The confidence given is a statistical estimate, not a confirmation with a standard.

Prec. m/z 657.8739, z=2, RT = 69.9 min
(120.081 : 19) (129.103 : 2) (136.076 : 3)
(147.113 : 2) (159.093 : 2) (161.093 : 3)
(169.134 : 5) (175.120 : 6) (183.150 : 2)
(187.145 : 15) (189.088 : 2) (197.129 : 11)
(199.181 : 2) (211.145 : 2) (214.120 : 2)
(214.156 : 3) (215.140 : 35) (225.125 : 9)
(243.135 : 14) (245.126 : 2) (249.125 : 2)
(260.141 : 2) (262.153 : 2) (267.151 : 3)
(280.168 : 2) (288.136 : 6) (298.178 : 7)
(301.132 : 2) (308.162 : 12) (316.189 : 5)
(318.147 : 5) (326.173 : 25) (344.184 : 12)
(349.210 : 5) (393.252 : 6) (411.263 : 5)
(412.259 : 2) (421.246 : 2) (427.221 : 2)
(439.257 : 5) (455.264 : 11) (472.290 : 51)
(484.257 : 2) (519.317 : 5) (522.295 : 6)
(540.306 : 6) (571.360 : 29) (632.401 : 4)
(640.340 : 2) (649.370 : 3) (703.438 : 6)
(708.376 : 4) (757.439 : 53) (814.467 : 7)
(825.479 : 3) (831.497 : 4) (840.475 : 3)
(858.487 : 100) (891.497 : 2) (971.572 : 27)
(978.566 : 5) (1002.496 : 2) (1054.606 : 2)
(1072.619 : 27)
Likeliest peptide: ELTITWVPLSR [firm]
Modifications: none
Calculated mass: 1313.7343 Da
Precursor mass error: -0.8 ppm
Intensity explained: 76%
Source protein: Contactin-1 (CNTN1, A0A6J2D2P5)
Species: Zalophus californianus
Peak assignments: imm W 159.093; VP-CO internal 169.134; y1 175.120; PL-CO internal 183.150; VP internal 197.129; PL internal 211.145; a2 215.140; b2-H2O 225.125; b2 243.135; y2-NH3 245.126; TW-CO internal 260.141; y2 262.153; PLS-H2O internal 280.168; TW internal 288.136; PLS internal 298.178; a3 316.189; b3-H2O 326.173; b3 344.184; b4-H2O 439.257; y4-NH3 455.264; y4 472.290; TWVP internal 484.257; b5-H2O 540.306; y5 571.360; prec-NH3(2+) 649.370; y6 757.439; y7-H2O 840.475; y7 858.487; y8 971.572; y9-H2O 1054.606; y9 1072.619
Apparently also in the isolation window: TSFFQALGITTK, 2+, precursor 657.36. Ions: y1 147.113; b2 189.088; y3 349.210; y5 519.317; y6 632.401; y7 703.438; y8 831.497; y9 978.566

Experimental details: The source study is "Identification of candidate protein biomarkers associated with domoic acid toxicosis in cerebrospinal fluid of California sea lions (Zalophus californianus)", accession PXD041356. Species of origin: Zalophus californianus. Sample conditions: material: cerebrospinal fluid; setting: stranded animals in rehabilitation, collected post-mortem. Peptides were generated by digestion with trypsin. Spectra were acquired on Orbitrap Fusion Lumos.